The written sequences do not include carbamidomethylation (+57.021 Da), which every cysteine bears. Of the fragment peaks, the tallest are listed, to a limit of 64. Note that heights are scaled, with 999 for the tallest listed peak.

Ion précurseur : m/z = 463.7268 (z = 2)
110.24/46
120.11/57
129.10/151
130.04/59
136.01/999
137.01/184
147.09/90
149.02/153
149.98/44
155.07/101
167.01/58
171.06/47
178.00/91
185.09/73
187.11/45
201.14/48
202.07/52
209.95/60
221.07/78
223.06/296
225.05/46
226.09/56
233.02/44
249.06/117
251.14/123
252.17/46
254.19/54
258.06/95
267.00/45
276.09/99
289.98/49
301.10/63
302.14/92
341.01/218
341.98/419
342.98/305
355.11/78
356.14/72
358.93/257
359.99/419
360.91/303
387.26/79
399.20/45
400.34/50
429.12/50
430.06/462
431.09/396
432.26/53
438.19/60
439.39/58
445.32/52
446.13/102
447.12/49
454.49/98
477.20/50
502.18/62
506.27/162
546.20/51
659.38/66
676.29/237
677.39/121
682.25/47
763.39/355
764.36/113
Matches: {"YSGITEEK": 0.98}
PTMs: none
Molecular formula: C40H63N9O16
Monoisotopic mass: 925.4393 Da
Mass error: -0.2 ppm
Bond coverage: 5 of 7
Species: Saccharomyces cerevisiae
Order not shown by the fragments: G3-I4, T5-E6
Peak assignments:
110.24/46 "none"
120.11/57 "none"
129.10/151 "y1-H2O"
130.04/59 "none"
136.01/999 "none"
137.01/184 "none"
147.09/90 "y1"
149.02/153 "none"
149.98/44 "none"
155.07/101 "none"
167.01/58 "none"
171.06/47 "none"
178.00/91 "none"
185.09/73 "none"
187.11/45 "none"
201.14/48 "none"
202.07/52 "none"
209.95/60 "none"
221.07/78 "none"
223.06/296 "a2"
225.05/46 "none"
226.09/56 "none"
233.02/44 "b2-H2O"
249.06/117 "none"
251.14/123 "b2"
252.17/46 "none"
254.19/54 "none"
258.06/95 "y2-H2O"
267.00/45 "none"
276.09/99 "y2"
289.98/49 "none"
301.10/63 "none"
302.14/92 "none"
341.01/218 "none"
341.98/419 "none"
342.98/305 "none"
355.11/78 "none"
356.14/72 "none"
358.93/257 "none"
359.99/419 "none"
360.91/303 "none"
387.26/79 "y3-H2O"
399.20/45 "none"
400.34/50 "none"
429.12/50 "none"
430.06/462 "none"
431.09/396 "none"
432.26/53 "none"
438.19/60 "none"
439.39/58 "none"
445.32/52 "none"
446.13/102 "none"
447.12/49 "none"
454.49/98 "none"
477.20/50 "none"
502.18/62 "none"
506.27/162 "y4"
546.20/51 "none"
659.38/66 "y6-NH3"
676.29/237 "y6"
677.39/121 "y6 13C"
682.25/47 "none"
763.39/355 "y7"
764.36/113 "y7 13C"

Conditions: The origin of the sample is Saccharomyces cerevisiae. Recorded for this sample: material: chromatin fraction. The digesting enzyme was trypsin. For these measurements the instrument was Orbitrap Fusion and fragmentation was done by HCD. MS2 resolution: low (0.5 m/z tolerance).